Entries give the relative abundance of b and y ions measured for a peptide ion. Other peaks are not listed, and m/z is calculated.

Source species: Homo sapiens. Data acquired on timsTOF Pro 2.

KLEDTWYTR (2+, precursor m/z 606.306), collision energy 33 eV
371.229 (609) b3
439.230 (586) y3
486.256 (126) b4
587.304 (115) b5
625.309 (321) y4
726.357 (999) y5
841.384 (539) y6
970.427 (700) y7
1083.510 (333) y8

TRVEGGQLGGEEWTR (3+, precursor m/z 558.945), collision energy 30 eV
258.156 (971) b2
357.224 (619) b3
364.688 (718) b7²⁺
462.246 (436) y3
486.267 (422) b4
591.289 (718) y4
600.310 (422) b6
720.331 (422) y5
728.369 (577) b7
777.353 (647) y6
834.374 (999) y7
947.458 (563) y8
1084.538 (141) b11

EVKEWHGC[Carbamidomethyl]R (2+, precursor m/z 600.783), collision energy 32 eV
392.171 (848) y3
486.256 (999) b4
529.230 (961) y4
715.309 (792) y5
844.352 (961) y6